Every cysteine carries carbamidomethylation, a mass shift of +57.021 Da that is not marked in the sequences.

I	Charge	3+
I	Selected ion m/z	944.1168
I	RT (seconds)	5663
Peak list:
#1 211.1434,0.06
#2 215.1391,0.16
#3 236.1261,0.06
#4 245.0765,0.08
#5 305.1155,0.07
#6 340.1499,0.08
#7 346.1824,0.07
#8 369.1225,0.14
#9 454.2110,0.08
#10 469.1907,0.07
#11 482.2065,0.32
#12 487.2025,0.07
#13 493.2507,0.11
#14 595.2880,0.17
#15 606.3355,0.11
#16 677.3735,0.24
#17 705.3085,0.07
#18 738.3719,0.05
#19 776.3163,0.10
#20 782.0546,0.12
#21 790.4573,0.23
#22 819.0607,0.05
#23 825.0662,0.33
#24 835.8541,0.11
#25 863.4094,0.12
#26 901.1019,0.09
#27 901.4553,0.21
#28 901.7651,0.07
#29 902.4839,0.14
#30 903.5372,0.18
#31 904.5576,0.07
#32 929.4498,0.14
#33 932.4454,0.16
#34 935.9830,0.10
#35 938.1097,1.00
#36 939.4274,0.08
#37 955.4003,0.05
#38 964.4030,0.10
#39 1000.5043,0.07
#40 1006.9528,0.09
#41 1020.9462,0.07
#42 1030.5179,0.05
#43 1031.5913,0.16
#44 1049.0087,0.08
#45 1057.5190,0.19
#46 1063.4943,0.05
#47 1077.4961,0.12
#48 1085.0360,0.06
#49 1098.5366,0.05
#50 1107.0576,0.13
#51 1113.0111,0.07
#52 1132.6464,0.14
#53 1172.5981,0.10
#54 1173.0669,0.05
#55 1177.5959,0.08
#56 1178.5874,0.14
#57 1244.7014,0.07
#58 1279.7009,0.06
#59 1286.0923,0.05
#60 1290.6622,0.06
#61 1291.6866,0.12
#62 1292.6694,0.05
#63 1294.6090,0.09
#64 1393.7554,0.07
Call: ELDEMVNEATGPINFTQLLALFGNR and a calcium ion in place of two protons (+37.947 Da), position not fixed by the fragments
Estimated probability: 90%
Fragment annotation:
346.1824  y3
493.2507  y4
606.3355  y5
677.3735  y6
790.4573  y7
903.5372  y8
1031.5913  y9
1132.6464  y10
1279.7009  y11
1393.7554  y12
1000.5043  y18 2+
1057.5190  y19 2+
1107.0576  y20 2+
825.0662  y22 3+
1294.6090  y23 2+
863.4094  y23 3+
901.1019  y24 3+
487.2025  b4
1049.0087  y19-NH3 2+
1098.5366  y20-NH3 2+
1286.0923  y23-NH3 2+
340.1499  b3-H2O
469.1907  b4-H2O
215.1391  a2
938.1097  parent-H2O 3+
211.1434  int(PI)
245.0765  int(DE)

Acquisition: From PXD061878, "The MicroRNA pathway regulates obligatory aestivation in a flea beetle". The sample was sourced from Psylliodes chrysocephalus. Sample conditions: material: whole body, adult females (pool of 4). The proteins were cleaved with trypsin. The fragmentation method was HCD, and the measurements were made on Q Exactive.